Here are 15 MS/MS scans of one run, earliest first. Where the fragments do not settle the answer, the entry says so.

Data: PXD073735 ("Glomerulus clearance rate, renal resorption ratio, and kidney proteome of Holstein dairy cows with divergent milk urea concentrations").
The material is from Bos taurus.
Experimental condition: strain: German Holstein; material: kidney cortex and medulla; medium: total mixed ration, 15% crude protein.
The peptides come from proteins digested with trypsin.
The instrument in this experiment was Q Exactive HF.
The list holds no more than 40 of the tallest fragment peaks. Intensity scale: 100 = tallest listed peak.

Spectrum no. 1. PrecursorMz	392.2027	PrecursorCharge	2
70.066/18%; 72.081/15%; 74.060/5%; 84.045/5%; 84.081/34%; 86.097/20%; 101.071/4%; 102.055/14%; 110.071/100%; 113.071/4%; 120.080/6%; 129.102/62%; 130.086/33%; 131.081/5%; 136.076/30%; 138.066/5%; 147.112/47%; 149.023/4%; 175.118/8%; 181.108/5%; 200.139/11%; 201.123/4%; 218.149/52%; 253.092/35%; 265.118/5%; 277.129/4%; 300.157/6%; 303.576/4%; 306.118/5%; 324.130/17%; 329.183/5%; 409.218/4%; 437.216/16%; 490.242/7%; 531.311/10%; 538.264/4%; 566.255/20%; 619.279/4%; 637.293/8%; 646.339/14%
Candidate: HALDEAK
Confidence in the match: 0.75
Assigned peaks:
y1	147.112
y2	218.149
y6	646.339
b4	437.216
b5	566.255
b6	637.293
y1-H2O	129.102
y1-NH3	130.086
y2-H2O	200.139
y2-NH3	201.123
y3-H2O	329.183
b6-H2O	619.279
a2	181.108
a4	409.218
a5	538.264
internal-ALD	300.157
E-H2O immonium	84.045
K-NH3 immonium	84.081
L/I immonium	86.097
E immonium	102.055
H immonium	110.071

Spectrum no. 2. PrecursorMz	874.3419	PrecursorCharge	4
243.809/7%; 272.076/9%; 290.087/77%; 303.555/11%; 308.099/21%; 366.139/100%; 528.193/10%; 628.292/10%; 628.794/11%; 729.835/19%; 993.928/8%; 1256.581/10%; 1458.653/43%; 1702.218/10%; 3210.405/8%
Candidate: no peptide assigned

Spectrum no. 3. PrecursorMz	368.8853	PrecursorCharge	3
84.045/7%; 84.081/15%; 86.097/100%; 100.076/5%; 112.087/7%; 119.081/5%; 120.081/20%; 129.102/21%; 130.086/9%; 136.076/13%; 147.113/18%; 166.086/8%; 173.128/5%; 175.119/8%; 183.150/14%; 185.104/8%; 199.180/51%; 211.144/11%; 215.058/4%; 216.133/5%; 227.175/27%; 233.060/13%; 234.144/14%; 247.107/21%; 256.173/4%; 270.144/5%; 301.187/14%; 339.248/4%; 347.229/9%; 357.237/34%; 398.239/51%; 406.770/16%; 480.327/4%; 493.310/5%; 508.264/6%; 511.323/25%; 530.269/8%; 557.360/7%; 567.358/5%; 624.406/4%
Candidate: EYVRPILSK
Confidence in the match: 0.98
Monoisotopic mass: 1103.6339 Da
Assigned peaks:
y1	147.113
y2	234.144
y3	347.229
y5	557.360
y6(2+)	357.237
y7(2+)	406.770
y1-H2O	129.102
y1-NH3	130.086
y2-H2O	216.133
b4-H2O	530.269
internal-RPIL	480.327
E-H2O immonium	84.045
K-NH3 immonium	84.081
L/I immonium	86.097
R-NH3 immonium	112.087
Y immonium	136.076

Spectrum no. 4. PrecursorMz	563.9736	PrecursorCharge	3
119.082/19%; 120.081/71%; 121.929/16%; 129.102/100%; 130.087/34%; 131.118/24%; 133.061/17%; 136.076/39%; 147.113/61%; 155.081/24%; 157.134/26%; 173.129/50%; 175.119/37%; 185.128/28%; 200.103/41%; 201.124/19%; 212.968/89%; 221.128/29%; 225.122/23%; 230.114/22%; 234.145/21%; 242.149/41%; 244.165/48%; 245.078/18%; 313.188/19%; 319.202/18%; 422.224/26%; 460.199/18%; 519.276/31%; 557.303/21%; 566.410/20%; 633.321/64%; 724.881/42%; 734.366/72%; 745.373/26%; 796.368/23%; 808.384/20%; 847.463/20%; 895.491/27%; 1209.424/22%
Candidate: QALM(ox)RNLLTPLM(ox)EK
Confidence in the match: 0.80
Assigned peaks:
y1	147.113
y5	633.321
y6	734.366
y7	847.463
b2	200.103
b3	313.188
b7(2+)	422.224
y1-H2O	129.102
y1-NH3	130.087

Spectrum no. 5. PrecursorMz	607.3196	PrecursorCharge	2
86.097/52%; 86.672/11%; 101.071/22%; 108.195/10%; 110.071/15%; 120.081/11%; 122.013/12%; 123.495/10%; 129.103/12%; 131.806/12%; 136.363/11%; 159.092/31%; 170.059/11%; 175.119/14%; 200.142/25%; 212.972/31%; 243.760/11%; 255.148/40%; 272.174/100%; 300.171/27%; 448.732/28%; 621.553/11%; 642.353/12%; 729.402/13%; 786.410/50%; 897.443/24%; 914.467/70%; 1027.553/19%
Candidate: unknown

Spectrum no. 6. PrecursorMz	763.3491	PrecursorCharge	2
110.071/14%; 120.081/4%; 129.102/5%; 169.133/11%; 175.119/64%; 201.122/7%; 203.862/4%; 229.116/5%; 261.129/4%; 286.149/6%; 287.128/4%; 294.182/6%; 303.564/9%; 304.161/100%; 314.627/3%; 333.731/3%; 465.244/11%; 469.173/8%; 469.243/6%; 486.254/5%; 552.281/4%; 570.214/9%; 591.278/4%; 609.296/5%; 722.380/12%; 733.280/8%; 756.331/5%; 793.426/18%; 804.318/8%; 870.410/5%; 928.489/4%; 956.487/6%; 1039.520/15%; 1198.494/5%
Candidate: unknown

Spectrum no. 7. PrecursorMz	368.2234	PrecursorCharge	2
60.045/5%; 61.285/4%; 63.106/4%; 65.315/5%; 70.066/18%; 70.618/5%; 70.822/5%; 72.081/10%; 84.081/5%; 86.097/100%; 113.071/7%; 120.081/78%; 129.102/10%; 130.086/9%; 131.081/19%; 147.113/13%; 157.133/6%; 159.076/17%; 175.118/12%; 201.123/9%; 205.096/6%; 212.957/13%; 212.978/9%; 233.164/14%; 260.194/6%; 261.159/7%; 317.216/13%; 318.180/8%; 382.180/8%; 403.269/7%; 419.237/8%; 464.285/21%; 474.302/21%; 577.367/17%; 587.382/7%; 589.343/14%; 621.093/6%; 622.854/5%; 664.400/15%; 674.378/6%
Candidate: ASLFGIK
Confidence in the match: 0.95
Monoisotopic mass: 734.4327 Da
Assigned peaks:
y1	147.113
y2	260.194
y3	317.216
y4	464.285
y5	577.367
y6	664.400
b2	159.076
y1-H2O	129.102
y1-NH3	130.086
a2	131.081
internal-SL	201.123
internal-FG	205.096
internal-LF-CO	233.164
internal-LF	261.159
internal-LFG	318.180
S immonium	60.045
K-NH3 immonium	84.081
L/I immonium	86.097
F immonium	120.081

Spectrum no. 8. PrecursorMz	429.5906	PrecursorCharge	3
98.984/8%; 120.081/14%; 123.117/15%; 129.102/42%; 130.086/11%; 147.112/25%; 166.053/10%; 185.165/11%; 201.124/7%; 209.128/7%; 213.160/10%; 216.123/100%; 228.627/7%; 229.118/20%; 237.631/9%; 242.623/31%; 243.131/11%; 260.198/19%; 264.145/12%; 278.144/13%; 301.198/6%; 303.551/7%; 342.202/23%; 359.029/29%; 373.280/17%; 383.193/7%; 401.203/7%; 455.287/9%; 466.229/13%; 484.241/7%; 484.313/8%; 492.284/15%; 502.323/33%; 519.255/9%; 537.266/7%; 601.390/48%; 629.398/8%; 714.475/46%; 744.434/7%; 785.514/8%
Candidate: VSEELKDLILK
Confidence in the match: 0.85
Monoisotopic mass: 1285.7493 Da
Assigned peaks:
y1	147.112
y2	260.198
y3	373.280
y5	601.390
y5(2+)	301.198
b7(2+)	401.203
y1-H2O	129.102
y1-NH3	130.086

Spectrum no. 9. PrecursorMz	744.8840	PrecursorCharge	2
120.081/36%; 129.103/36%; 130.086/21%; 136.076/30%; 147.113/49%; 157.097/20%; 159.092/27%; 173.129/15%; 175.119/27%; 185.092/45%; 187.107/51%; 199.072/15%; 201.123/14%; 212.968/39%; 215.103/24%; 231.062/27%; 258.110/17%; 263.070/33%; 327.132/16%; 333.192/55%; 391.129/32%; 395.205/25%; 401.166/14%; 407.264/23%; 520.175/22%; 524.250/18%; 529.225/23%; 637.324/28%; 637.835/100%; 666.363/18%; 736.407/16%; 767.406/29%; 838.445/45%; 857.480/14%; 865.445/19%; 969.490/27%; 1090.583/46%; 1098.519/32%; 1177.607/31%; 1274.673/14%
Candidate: DVPSSEQPELFLK
Confidence in the match: 0.85
Monoisotopic mass: 1487.7508 Da
Assigned peaks:
y1	147.113
y3	407.264
y9	1090.583
y10	1177.607
y11	1274.673
y11(2+)	637.835
b2	215.103
y1-H2O	129.103
y1-NH3	130.086
y7-NH3	857.480
a2	187.107
internal-PSSE	401.166
internal-PSSEQ	529.225
F immonium	120.081
Probable second peptide in the scan: M(ox)DQEMATSFVWK [z=2] - b2 263.070, y2 333.192, b3 391.129, b4 520.175, y5 666.363, y6 767.406, y7 838.445, y8 969.490

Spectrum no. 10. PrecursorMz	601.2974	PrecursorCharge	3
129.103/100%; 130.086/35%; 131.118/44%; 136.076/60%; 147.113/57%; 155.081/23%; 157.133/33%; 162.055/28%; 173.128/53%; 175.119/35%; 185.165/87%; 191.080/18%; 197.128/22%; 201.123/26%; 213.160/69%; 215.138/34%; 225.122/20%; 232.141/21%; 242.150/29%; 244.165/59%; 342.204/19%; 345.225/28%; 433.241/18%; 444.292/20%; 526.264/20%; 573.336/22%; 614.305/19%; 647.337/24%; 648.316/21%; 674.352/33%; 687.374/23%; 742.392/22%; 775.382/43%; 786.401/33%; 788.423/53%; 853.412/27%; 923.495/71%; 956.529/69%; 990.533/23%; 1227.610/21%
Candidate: not identified

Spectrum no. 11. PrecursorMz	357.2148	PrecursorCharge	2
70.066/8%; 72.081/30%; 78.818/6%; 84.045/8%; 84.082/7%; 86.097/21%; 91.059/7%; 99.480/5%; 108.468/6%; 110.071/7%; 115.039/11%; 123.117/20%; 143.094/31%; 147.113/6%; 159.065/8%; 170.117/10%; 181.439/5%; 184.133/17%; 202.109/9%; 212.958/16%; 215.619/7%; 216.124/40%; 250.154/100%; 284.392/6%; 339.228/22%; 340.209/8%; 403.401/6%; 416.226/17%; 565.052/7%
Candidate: no peptide assigned

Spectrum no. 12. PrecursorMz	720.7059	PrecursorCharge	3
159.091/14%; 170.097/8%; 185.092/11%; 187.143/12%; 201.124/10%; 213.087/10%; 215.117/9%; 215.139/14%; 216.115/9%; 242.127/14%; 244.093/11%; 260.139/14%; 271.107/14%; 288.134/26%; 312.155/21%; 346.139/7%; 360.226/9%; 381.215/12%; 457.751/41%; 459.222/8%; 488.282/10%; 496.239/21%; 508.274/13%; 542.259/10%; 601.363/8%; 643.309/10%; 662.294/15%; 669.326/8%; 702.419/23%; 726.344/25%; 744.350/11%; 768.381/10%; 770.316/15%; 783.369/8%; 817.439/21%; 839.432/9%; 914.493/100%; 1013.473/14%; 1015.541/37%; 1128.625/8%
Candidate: WTPSPVDFTITPDTLQNVK selected as M+1
Confidence in the match: 0.90
Monoisotopic mass: 2158.0946 Da
Assigned peaks:
y3	360.226
y4	488.282
y5	601.363
y6	702.419
y7	817.439
y8	914.493
y8(2+)	457.751
y9	1015.541
y9(2+)	508.274
y10	1128.625
b2	288.134
b7	783.369
b9-H2O	1013.473
a2	260.139
internal-PS	185.092
internal-TI-CO	187.143
internal-PD	213.087
internal-TI	215.139
internal-PVD	312.155
internal-PSPV	381.215
internal-PVDF	459.222
internal-PSPVD	496.239
internal-PSPVDF	643.309
W immonium	159.091

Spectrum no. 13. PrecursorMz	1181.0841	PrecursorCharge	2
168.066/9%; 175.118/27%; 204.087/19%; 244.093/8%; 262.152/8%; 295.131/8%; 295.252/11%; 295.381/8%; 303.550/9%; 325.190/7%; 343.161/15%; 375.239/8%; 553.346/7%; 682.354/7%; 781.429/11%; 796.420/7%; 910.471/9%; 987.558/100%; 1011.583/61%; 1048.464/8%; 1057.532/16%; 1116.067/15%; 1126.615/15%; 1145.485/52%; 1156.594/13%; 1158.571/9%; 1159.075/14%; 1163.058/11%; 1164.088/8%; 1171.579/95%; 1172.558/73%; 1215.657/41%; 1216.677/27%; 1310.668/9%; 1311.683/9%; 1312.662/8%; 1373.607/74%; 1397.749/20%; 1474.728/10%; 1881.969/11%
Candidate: unidentified

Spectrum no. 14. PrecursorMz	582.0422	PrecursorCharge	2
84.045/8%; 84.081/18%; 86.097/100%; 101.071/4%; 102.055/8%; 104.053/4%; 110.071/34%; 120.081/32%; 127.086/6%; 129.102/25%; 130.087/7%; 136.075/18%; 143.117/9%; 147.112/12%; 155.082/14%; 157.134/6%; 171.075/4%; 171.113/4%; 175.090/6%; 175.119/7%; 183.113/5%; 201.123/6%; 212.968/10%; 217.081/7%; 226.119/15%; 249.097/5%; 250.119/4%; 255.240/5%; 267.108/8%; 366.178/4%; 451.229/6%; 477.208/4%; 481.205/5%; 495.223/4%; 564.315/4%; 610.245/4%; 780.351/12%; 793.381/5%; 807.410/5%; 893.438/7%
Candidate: none found

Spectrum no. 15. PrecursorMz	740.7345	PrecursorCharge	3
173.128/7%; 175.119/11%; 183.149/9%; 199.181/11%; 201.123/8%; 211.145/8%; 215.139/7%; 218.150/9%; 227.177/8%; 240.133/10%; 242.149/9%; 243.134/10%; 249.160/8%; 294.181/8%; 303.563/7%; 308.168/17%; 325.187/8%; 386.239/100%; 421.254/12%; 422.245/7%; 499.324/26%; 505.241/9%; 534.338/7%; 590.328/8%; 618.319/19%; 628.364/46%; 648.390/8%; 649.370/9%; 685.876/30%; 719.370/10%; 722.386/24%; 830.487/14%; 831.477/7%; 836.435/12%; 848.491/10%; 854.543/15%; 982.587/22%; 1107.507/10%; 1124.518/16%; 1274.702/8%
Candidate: unidentified